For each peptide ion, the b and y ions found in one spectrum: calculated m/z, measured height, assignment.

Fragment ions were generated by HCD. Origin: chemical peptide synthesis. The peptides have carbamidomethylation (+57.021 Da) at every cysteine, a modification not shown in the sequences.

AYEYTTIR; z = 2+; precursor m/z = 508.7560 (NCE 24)
ion at 175.119, 49 y1
ion at 235.108, 592 b2
ion at 245.653, 13 y4++
ion at 288.203, 40 y2
ion at 327.184, 4 y5++
ion at 364.150, 171 b3
ion at 389.251, 101 y3
ion at 391.706, 16 y6++
ion at 473.237, 104 y7++
ion at 490.298, 274 y4
ion at 527.214, 17 b4
ion at 628.261, 8 b5
ion at 653.362, 628 y5
ion at 729.309, 1 b6
ion at 782.404, 999 y6
ion at 945.468, 27 y7

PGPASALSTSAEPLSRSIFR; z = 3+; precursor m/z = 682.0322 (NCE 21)
ion at 155.081, 3 b2
ion at 175.119, 1 y1
ion at 323.171, 5 b4
ion at 410.203, 2 b5
ion at 481.241, 2 b6
ion at 488.290, 5 y8++
ion at 594.325, 2 b7
ion at 631.846, 1 y11++
ion at 681.357, 2 b8
ion at 682.370, 999 y12++
ion at 725.886, 9 y13++
ion at 782.428, 7 y14++
ion at 805.413, 1 b17++
ion at 817.947, 7 y15++
ion at 861.463, 10 y16++
ion at 861.955, 7 b18++
ion at 896.981, 2 y17++
ion at 940.473, 1 b11
ion at 945.508, 6 y18++
ion at 974.018, 5 y19++
ion at 1069.516, 1 b12

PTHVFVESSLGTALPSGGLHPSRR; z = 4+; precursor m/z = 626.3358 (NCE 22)
ion at 175.119, 19 y1
ion at 341.190, 36 b6++
ion at 355.197, 35 y10+++
ion at 405.711, 43 b7++
ion at 435.235, 41 b4
ion at 449.227, 59 b8++
ion at 492.743, 98 b9++
ion at 532.291, 569 y10++
ion at 549.285, 55 b10++
ion at 577.796, 82 b11++
ion at 582.303, 41 b5
ion at 588.833, 262 y11++
ion at 624.352, 221 y12++
ion at 628.320, 41 b12++
ion at 663.346, 22 b20+++
ion at 663.838, 64 b13++
ion at 674.876, 217 y13++
ion at 681.372, 53 b6
ion at 703.387, 999 y14++
ion at 720.380, 44 b14++
ion at 759.929, 87 y15++
ion at 803.445, 25 y16++
ion at 810.414, 61 b7
ion at 846.961, 28 y17++
ion at 897.446, 34 b8
ion at 984.479, 58 b9

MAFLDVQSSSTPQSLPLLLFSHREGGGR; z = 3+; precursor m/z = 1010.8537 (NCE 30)
ion at 175.119, 37 y1
ion at 203.085, 219 b2
ion at 316.167, 17 y6++
ion at 346.183, 57 y4
ion at 350.153, 507 b3
ion at 384.697, 19 y7++
ion at 428.213, 33 y8++
ion at 463.237, 68 b4
ion at 501.747, 86 y9++
ion at 558.289, 80 y10++
ion at 578.264, 273 b5
ion at 614.831, 37 y11++
ion at 631.327, 15 y6
ion at 677.333, 155 b6
ion at 719.899, 282 y13++
ion at 776.441, 42 y14++
ion at 805.391, 56 b7
ion at 819.957, 59 y15++
ion at 883.987, 33 y16++
ion at 892.423, 44 b8
ion at 932.513, 782 y17++
ion at 979.455, 24 b9
ion at 983.037, 224 y18++
ion at 1002.486, 33 y9
ion at 1026.553, 358 y19++
ion at 1070.069, 496 y20++
ion at 1113.585, 999 y21++
ion at 1177.614, 919 y22++
ion at 1227.148, 359 y23++
ion at 1228.655, 80 y11
ion at 1284.662, 516 y24++
ion at 1341.204, 114 y25++
ion at 1414.738, 50 y26++

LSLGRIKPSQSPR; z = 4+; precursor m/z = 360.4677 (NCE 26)
ion at 175.119, 32 y1
ion at 201.123, 78 b2
ion at 272.172, 33 y2
ion at 336.177, 145 y6++
ion at 359.204, 79 y3
ion at 375.888, 13 y10+++
ion at 400.225, 7 y7++
ion at 413.582, 196 y11+++
ion at 442.593, 999 y12+++
ion at 487.262, 74 y4
ion at 527.330, 17 b5
ion at 563.328, 217 y10++
ion at 574.294, 113 y5
ion at 619.870, 33 y11++
ion at 671.347, 155 y6

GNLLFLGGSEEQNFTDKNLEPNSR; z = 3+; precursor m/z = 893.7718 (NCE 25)
ion at 172.072, 128 b2
ion at 175.119, 10 y1
ion at 285.156, 384 b3
ion at 398.240, 134 b4
ion at 473.247, 118 y4
ion at 479.259, 13 y8++
ion at 545.308, 116 b5
ion at 587.297, 17 y10++
ion at 602.289, 34 y5
ion at 658.392, 73 b6
ion at 715.373, 35 y6
ion at 717.852, 17 y12++
ion at 781.882, 21 y13++
ion at 829.416, 35 y7
ion at 846.403, 36 y14++
ion at 910.924, 67 y15++
ion at 954.440, 79 y16++
ion at 957.511, 34 y8
ion at 982.951, 266 y17++
ion at 1011.462, 999 y18++
ion at 1068.004, 545 y19++
ion at 1141.538, 669 y20++
ion at 1198.080, 128 y21++

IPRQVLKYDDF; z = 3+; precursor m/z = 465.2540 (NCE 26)
ion at 166.086, 126 y1
ion at 211.144, 17 b2
ion at 248.156, 7 b4++
ion at 281.113, 23 y2
ion at 297.690, 13 b5++
ion at 354.232, 4 b6++
ion at 396.140, 4 y3
ion at 418.279, 8 b7++
ion at 495.304, 20 b4
ion at 499.811, 23 b8++
ion at 557.324, 52 b9++
ion at 559.203, 11 y4
ion at 592.309, 36 y9++
ion at 594.372, 66 b5
ion at 614.838, 379 b10++
ion at 640.835, 999 y10++
ion at 687.298, 42 y5
ion at 707.456, 44 b6
ion at 800.383, 33 y6
ion at 835.551, 11 b7
ion at 899.451, 4 y7